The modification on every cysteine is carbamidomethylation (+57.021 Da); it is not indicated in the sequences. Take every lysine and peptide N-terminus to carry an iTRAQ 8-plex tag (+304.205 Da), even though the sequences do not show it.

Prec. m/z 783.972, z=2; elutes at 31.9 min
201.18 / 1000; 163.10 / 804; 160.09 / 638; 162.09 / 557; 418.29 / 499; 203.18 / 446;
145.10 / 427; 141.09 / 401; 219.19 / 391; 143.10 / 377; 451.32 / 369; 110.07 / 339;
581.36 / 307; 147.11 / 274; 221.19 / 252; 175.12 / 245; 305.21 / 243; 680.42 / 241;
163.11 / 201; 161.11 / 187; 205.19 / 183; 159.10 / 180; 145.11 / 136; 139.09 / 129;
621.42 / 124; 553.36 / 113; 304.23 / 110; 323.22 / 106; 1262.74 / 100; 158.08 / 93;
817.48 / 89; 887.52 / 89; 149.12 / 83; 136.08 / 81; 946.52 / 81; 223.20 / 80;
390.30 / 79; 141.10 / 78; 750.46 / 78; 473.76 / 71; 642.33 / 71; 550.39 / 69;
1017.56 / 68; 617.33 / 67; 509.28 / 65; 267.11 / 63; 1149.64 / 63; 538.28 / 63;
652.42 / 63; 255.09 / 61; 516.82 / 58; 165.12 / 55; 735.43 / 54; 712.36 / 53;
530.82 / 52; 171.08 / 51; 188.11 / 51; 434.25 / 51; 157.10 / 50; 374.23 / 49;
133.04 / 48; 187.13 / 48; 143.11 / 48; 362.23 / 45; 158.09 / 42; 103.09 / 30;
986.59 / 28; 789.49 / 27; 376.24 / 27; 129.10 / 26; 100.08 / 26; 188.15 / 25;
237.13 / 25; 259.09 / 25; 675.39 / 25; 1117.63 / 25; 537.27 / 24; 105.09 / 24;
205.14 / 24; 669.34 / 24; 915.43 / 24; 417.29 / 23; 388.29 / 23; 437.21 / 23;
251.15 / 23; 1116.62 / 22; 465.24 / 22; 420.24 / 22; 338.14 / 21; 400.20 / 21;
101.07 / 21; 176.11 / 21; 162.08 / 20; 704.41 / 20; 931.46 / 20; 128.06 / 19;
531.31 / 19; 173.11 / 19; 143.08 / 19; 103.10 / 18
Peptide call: LYVHEAVK
Confidence in the match: 99%
Modified residues: only the fixed ones
Chemical formula: C59[13C]14H119N17[15N]2O18
Theoretical neutral mass: 1565.9391 Da
Cleavages seen: 7 of 7
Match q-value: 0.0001
Organism: Homo sapiens
Precursor neutral mass: 1565.929 Da
Order not shown by the fragments: none
Interpreted peaks: y1 451.32; y2 550.39; y3 621.42; y4 750.46; y5 887.52; y6 986.59; y7 1149.64; b1 418.29; b2 581.36; b3 680.42; b4 817.48; b5 946.52; b5²⁺ 473.76; b6 1017.56; b6²⁺ 509.28; b7 1116.62; a1 390.30; a2 553.36; a3 652.42; a4 789.49; internal HEA 338.14; internal YVH 400.20; internal VHEA 437.21; imm. H 110.07; imm. Y 136.08; cleaved tag 305.21; b7 isotope 1117.63

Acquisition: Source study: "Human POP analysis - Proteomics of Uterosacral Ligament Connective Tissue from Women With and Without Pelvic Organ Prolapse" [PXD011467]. organism=Homo sapiens. Recorded for this sample: material: uterosacral ligament connective tissue. Protease for the digest: trypsin. Source instrument: Q Exactive.